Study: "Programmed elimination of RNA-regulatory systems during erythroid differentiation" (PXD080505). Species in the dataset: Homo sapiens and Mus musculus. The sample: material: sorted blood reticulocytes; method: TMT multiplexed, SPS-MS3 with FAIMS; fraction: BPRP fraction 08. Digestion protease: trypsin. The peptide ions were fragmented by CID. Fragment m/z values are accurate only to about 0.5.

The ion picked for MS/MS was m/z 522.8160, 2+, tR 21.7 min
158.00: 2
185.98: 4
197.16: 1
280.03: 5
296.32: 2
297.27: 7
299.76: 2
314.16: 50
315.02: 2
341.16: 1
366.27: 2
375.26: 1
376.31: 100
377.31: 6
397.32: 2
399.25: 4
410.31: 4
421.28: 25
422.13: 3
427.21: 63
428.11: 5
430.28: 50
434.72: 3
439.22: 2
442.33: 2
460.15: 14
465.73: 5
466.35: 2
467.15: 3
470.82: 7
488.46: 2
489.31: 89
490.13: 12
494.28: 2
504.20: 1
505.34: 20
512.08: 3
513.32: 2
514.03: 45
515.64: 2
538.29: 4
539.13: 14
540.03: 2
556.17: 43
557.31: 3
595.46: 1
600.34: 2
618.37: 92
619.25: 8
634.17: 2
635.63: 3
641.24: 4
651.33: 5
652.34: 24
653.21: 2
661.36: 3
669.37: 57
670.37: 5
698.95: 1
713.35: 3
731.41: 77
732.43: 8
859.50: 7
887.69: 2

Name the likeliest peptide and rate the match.
NAQLELK[+229.1629] (prob. 99%)

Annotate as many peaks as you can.
y1 376.31 | y3 618.37 | y2 489.31 | y4 731.41 | b4 427.21 | b6 669.37 | y5^2+ 430.28 | b3 314.16 | p-18^2+ 514.03 | b5 556.17 | y5-18^2+ 421.28 | b6-17 652.34 | b5-17 539.13 | y2 M+1 490.13 | y3 M+1 619.25 | y4 M+1 732.43 | y5 859.50 | y1 M+1 377.31 | b6 M+1 670.37 | b4 M+1 428.11 | b6-18 651.33 | y6^2+ 465.73 | b2 185.98 | b5-18 538.29 | b4-17 410.31 | a4 399.25 | b5 M+1 557.31 | y4-18 713.35 | b6-17 M+1 653.21 | b5-17 M+1 540.03